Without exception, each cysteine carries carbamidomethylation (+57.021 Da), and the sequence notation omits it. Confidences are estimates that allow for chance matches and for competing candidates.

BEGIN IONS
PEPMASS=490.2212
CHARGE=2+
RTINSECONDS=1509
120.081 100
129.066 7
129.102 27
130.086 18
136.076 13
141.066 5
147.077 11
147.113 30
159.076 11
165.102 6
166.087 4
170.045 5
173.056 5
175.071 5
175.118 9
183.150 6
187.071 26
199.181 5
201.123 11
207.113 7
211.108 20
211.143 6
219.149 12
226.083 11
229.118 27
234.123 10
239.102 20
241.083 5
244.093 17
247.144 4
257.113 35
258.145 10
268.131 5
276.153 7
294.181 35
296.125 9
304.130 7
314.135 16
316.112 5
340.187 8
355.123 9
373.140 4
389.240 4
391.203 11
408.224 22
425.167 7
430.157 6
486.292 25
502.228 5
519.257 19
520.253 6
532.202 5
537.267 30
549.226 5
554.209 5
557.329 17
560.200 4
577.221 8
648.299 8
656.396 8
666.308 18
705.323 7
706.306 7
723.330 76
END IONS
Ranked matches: {"[Formyl]-DLGEENFK": "fairly confident, 85%", "something else": "doubtful, 15%"}
Molecular formula: C42H62N10O17 | Protein match: Albumin (ALB, P02768) | Position in protein: 37-44 | Stretches of unproven order: D1-L2
Peak assignments: 147.113 (y1), 294.181 (y2), 408.224 (y3), 537.267 (y4), 666.308 (y5), 723.330 (y6), 257.113 (b2), 314.135 (b3), 129.102 (y1-H2O), 130.086 (y1-NH3), 519.257 (y4-H2O), 648.299 (y5-H2O), 705.323 (y6-H2O), 706.306 (y6-NH3), 239.102 (b2-H2O), 296.125 (b3-H2O), 425.167 (b4-H2O), 554.209 (b5-H2O), 229.118 (a2), 159.076 (int. GE-CO), 187.071 (int. GE), 226.083 (int. EN-H2O), 244.093 (int. EN), 316.112 (int. GEE), 430.157 (int. GEEN), 120.081 (imm F)

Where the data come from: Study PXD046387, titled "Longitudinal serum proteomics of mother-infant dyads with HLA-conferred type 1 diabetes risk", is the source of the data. Sample: Homo sapiens. Sample details: material: serum; clinical group: HLA-conferred type 1 diabetes risk. Cleavage enzyme: trypsin. Run on Q Exactive HF, fragmented with HCD.